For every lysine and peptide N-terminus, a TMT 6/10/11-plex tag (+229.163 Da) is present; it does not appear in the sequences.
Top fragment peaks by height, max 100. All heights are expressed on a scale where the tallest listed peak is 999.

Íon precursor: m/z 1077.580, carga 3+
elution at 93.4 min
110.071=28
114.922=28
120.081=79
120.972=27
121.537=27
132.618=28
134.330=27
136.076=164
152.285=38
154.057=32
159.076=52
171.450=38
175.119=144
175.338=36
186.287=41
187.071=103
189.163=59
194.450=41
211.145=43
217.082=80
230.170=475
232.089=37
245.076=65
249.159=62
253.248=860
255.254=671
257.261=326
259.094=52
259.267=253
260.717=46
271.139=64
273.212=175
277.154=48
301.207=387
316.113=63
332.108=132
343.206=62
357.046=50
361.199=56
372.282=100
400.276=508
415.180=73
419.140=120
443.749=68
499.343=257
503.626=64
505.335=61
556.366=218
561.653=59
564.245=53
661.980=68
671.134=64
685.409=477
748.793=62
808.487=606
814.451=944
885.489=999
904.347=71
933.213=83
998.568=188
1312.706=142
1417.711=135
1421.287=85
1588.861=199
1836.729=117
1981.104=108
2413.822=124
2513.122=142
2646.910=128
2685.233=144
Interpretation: AVVGEEALSSEDLLYLEFLDKFER
Estimated confidence: near certain, 99%
Mods: only the fixed ones | Molecular formula: C142[13C]8H234N30[15N]2O46 | Monoisotopic mass: 3229.7164 Da | Bond coverage: 12 of 23
Fragment ions: y1 at 175.119, y4 at 808.487, y8 at 1312.706, y10 at 1588.861, b1 at 301.207, b2 at 400.276, b3 at 499.343, b4 at 556.366, b5 at 685.409, b6 at 814.451, b7 at 885.489, b8 at 998.568, a1 at 273.212, a2 at 372.282, int GE-CO at 159.076, int GE at 187.071, int SE at 217.082, int ED at 245.076, int LY-CO at 249.159, int EE at 259.094, int LY at 277.154, int GEE at 316.113, int SED at 332.108, int VGEE at 415.180, int SSED at 419.140, int KF at 505.335, imm(F) at 120.081, imm(Y) at 136.076, intact tag at 230.170

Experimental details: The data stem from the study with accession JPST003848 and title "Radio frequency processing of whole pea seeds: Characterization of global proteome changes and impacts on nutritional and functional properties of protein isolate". The sample was taken from Lathyrus oleraceus subsp. oleraceus. Recorded for this sample: material: seed protein isolate. Digest: trypsin. The measurements were made on Q Exactive.